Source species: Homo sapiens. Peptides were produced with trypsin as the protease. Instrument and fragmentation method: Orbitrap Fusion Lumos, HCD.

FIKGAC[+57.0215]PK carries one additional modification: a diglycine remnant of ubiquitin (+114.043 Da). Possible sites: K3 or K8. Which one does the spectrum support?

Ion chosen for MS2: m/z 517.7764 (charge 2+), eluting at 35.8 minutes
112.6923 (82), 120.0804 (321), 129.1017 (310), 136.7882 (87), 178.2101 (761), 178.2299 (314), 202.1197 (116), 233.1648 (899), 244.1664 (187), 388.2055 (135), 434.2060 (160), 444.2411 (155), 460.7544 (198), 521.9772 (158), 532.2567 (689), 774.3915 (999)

A fit to y2 at 244.1664 and y5 at 532.2567 is obtained with K3 and not with K8. The modification lies on K3, hence FIK[+114.0429]GAC[+57.0215]PK.

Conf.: confident
Fragment ions:
y2: 244.1664
y5: 532.2567
y6: 774.3915
y7++: 444.2411
y1-H2O: 129.1017
a2: 233.1648
immonium F: 120.0804